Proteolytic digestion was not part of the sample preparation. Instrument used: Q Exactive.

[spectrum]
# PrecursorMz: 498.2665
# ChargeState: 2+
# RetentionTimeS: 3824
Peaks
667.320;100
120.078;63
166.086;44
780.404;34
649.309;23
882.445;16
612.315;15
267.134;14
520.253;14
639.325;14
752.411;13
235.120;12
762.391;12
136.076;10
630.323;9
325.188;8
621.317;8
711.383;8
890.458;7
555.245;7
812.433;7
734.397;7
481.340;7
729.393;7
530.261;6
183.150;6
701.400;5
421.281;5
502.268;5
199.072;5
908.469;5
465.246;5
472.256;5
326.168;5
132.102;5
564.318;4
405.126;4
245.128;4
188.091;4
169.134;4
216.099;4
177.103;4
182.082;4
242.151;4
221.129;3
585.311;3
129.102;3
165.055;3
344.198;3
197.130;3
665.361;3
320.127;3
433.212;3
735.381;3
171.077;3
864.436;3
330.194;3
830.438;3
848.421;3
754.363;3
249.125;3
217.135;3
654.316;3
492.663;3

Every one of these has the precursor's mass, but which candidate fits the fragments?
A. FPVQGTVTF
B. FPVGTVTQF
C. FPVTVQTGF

(A)
b and y ions that find a matching peak: 8 for A, 5 for B and 4 for C.

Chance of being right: 99%
Explained peaks: immonium F = 120.078; y1 = 166.086; b6-H2O = 612.315; y2 = 267.134; b6 = 630.323; int. PVQ = 325.188; b7-H2O = 711.383; b8-H2O = 812.433; b7 = 729.393; a7 = 701.400; b4 = 472.256; b2 = 245.128; b3 = 344.198; b8 = 830.438; y2-H2O = 249.125; a2 = 217.135